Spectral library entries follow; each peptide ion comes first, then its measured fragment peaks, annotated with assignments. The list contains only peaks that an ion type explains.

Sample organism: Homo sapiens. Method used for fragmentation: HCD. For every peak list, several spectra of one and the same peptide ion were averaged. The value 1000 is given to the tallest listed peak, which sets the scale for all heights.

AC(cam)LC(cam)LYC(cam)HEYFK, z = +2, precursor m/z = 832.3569
'1432.643': 126 = y10
'1319.558': 265 = y9
'1207.473': 64 = b9
'1159.527': 246 = y8
'1046.443': 407 = y7
'883.378': 286 = y6
'866.353': 72 = y6-17
'796.841': 78 = y11^2
'723.349': 215 = y5
'716.826': 130 = y10^2
'660.283': 124 = y9^2
'618.275': 47 = b5
'590.281': 49 = a5
'590.205': 152 = internal-YC(cam)HE
'586.289': 142 = y4
'506.201': 47 = b4 13C
'505.191': 129 = b4
'477.196': 49 = a4
'457.246': 167 = y3
'434.154': 107 = internal-C(cam)LC(cam)
'427.141': 72 = internal-C(cam)HE
'387.207': 51 = internal-LC(cam)L
'345.160': 310 = b3
'298.098': 43 = internal-C(cam)H
'294.182': 236 = y2
'274.123': 225 = internal-C(cam)L
'246.128': 246 = internal-C(cam)L-28
'232.076': 1000 = b2
'204.081': 173 = a2
'147.113': 200 = y1
'136.076': 99 = imm(Y)
'133.043': 175 = imm(C(cam))
'130.087': 107 = y1-17
'129.103': 111 = y1-18
'120.081': 80 = imm(F)
Confidence: confident, 99%

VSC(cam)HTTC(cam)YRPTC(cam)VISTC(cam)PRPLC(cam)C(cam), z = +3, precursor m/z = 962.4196
'1270.064': 417 = y20^2
'1263.558': 200 = y10
'1201.534': 1000 = y19^2
'1151.503': 988 = y18^2 13C
'1151.009': 503 = y18^2
'1150.482': 506 = y9
'1100.484': 275 = y17^2
'1063.452': 177 = y8
'1020.968': 235 = y16^2 13C
'1020.465': 112 = y16^2
'956.418': 705 = prec-18^3
'938.932': 103 = y15^2
'929.730': 594 = y22^3 13C
'929.400': 282 = y22^3
'911.906': 152 = b15^2
'903.413': 188 = b15-18^2 13C
'902.906': 151 = b15-18^2
'900.387': 509 = y21^3
'868.393': 317 = b14^2
'847.044': 313 = y20^3
'811.848': 346 = b13^2
'802.370': 455 = y6
'762.313': 233 = b12^2
'668.281': 96 = b6-18
'585.246': 298 = b5
'583.250': 133 = b9^2
'567.234': 132 = b5-18
'549.215': 141 = y4
'484.198': 293 = b4
'456.203': 450 = a4
'385.129': 115 = internal-SC(cam)H
'339.079': 182 = y2
'329.128': 319 = b3-18
'298.098': 188 = internal-C(cam)H
'179.048': 153 = y1
'159.113': 103 = a2
'133.043': 435 = imm(C(cam))
'110.072': 395 = imm(H)
Confidence: confident, 99%

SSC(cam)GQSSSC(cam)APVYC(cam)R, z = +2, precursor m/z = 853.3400
'1314.557': 60 = y11
'1186.501': 585 = y10
'1168.487': 25 = y10-18
'1099.469': 417 = y9
'1012.437': 422 = y8
'925.403': 292 = y7
'765.374': 311 = y6
'757.800': 25 = y13-17^2
'757.306': 22 = y13-18^2
'694.336': 1000 = y5
'677.310': 74 = y5-17
'676.241': 24 = b7-18
'607.217': 58 = b6
'597.283': 49 = y4
'589.204': 42 = b6-18
'520.183': 87 = b5
'502.174': 85 = b5-18
'498.215': 345 = y3
'481.188': 26 = y3-17
'433.151': 96 = internal-SC(cam)GQ
'392.124': 50 = b4
'346.119': 295 = internal-C(cam)GQ
'335.150': 235 = y2
'335.103': 96 = b3
'318.124': 24 = y2-17
'317.092': 206 = b3-18
'273.120': 45 = internal-GQS
'248.071': 83 = internal-SC(cam)
'218.060': 65 = internal-C(cam)G
'175.119': 182 = y1
'175.072': 20 = b2
'147.077': 21 = a2
'133.043': 343 = imm(C(cam))
'101.071': 21 = imm(Q)
Confidence: confident, 99%

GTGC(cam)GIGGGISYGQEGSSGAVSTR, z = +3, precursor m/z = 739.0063
'1135.538': 147 = y12
'1119.504': 52 = y12-17 13C
'1118.516': 47 = y12-17
'1080.483': 54 = b12
'1078.521': 54 = y11
'1062.487': 51 = y11-17 13C
'1061.497': 44 = y11-17
'950.456': 454 = y10
'932.444': 103 = y10-18
'917.417': 74 = b11
'899.408': 112 = b11-18
'830.381': 108 = b10
'821.412': 1000 = y9
'812.373': 176 = b10-18
'803.400': 81 = y9-18
'764.391': 293 = y8
'717.302': 54 = b9
'699.289': 75 = b9-18
'677.359': 451 = y7
'590.326': 512 = y6
'585.245': 75 = b7-18
'546.234': 110 = b6
'533.305': 144 = y5
'530.755': 75 = y11-18^2
'528.224': 232 = b6-18
'518.240': 139 = a6
'462.268': 243 = y4
'436.183': 46 = internal-SYGQ
'415.141': 44 = b5-18
'376.129': 66 = b4
'363.199': 350 = y3
'349.151': 42 = internal-YGQ
'315.131': 84 = internal-GQE
'276.167': 55 = y2
'258.108': 49 = internal-QE
'251.103': 70 = internal-SY
'223.108': 121 = internal-SY-28
'218.059': 41 = internal-GC(cam)
'186.087': 133 = internal-GQ
'175.119': 78 = y1
'136.076': 298 = imm(Y)
'133.043': 121 = imm(C(cam))
'102.055': 44 = imm(E)
'101.071': 52 = imm(Q)
Confidence: confident, 99%

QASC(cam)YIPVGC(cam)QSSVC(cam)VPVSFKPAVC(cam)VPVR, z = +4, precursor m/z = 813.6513
'1455.815': 316 = y13
'1259.696': 120 = y11
'1172.663': 67 = y10
'1058.555': 102 = y19^2
'1025.602': 139 = y9
'994.527': 229 = y18^2
'951.516': 232 = y17^2 13C
'951.009': 177 = y17^2
'907.494': 151 = y16^2
'897.499': 1000 = y8
'858.463': 336 = y15^2 13C
'857.962': 288 = y15^2
'844.099': 288 = y23^3 13C
'843.767': 114 = y23^3
'778.449': 151 = y14^2 13C
'777.946': 108 = y14^2
'728.412': 805 = y13^2
'723.315': 484 = b6
'705.302': 307 = b6-18
'695.322': 126 = a6
'629.271': 137 = internal-PVGC(cam)QS
'610.230': 159 = b5
'593.205': 86 = b5-17
'592.221': 99 = b5-18
'559.325': 184 = internal-PVSFK
'542.240': 196 = internal-PVGC(cam)Q
'524.219': 81 = internal-SC(cam)YI
'430.140': 76 = b4-17
'414.182': 88 = internal-PVGC(cam)
'371.241': 82 = y3
'346.118': 80 = internal-GC(cam)Q
'289.096': 107 = internal-C(cam)Q
'284.161': 121 = internal-PVS
'276.171': 86 = internal-FK
'260.107': 142 = internal-VC(cam)
'254.150': 130 = internal-PVG
'248.070': 112 = internal-SC(cam)
'232.112': 118 = internal-VC(cam)-28
'218.060': 109 = internal-GC(cam)
'200.103': 67 = b2
'197.129': 174 = internal-PV
'175.119': 103 = y1
'169.134': 252 = internal-PV-28
'136.076': 201 = imm(Y)
'133.043': 297 = imm(C(cam))
'120.081': 169 = imm(F)
'101.071': 96 = a1
Confidence: confident, 99%